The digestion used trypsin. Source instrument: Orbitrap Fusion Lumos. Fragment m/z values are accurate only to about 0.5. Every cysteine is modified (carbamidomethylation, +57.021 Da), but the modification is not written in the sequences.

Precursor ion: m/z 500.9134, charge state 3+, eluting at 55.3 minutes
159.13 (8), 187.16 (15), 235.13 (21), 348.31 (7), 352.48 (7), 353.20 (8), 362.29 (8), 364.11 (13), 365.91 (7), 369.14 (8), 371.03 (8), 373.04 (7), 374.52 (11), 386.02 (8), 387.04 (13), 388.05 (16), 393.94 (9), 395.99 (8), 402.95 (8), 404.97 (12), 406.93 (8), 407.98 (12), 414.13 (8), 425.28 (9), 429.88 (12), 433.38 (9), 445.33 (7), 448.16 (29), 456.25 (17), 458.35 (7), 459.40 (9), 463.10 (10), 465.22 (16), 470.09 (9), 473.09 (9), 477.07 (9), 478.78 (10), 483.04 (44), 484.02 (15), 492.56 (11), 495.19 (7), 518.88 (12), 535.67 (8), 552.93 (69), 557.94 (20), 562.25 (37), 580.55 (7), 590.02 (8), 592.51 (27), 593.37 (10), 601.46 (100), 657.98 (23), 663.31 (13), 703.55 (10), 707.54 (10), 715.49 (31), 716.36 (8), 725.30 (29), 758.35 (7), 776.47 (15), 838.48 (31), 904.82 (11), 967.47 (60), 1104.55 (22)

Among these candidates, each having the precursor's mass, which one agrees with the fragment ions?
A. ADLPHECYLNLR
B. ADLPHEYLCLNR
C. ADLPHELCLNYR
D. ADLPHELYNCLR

Choose D, ADLPHELYNCLR. The b and y ions that match come to 10 for A, 13 for B, 12 for C and 15 for D.

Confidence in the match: high, 99%
Identified fragments: 448.16 [y3+ +CLR], 562.25 [y4+ +N], 725.30 [y5+ +Y], 838.48 [y6+ +L], 967.47 [y7+ +E], 1104.55 [y8+ +H], 552.93 [y8++], 601.46 [y9++ +P], 657.98 [y10++ +L], 715.49 [y11++ +D], 187.16 [b2+ +AD], 663.31 [b6+], 776.47 [b7+ +L], 470.09 [b8++ +Y], 758.35 [b7-H2O+], 159.13 [a2+], 369.14 [y8+++ or a4+], 495.19 [precursor-H2O+++]